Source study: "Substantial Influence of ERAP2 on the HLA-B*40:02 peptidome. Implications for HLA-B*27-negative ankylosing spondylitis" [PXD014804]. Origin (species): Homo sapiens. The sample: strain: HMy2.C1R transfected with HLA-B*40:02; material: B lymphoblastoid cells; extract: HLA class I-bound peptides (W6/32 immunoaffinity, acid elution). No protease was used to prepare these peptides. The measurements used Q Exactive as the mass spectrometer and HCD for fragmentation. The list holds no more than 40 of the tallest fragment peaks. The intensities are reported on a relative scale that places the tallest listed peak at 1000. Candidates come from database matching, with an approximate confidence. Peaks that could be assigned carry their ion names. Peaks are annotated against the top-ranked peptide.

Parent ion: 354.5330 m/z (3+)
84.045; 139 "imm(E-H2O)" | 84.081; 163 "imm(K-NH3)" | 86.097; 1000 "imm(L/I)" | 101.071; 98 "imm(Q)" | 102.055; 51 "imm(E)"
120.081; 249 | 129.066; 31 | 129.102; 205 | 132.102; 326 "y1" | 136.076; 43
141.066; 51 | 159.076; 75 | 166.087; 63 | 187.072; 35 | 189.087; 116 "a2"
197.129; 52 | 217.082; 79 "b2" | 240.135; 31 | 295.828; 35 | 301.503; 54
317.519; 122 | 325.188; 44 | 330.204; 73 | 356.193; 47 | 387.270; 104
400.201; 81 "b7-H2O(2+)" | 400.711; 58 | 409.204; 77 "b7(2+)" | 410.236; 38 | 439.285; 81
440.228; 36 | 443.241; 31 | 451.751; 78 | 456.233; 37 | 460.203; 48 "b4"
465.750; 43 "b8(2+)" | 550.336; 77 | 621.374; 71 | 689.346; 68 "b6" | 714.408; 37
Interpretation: SEKDTKQIL 98%
Modified residues: none
Formula: C45H80N12O17
Precursor mass error: +0.7 ppm
Bonds covered: 5 of 8
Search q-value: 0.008
Protein: RuvB-like 2 (RUVBL2, Q9Y230)
Position in protein: 363-371
Species: Homo sapiens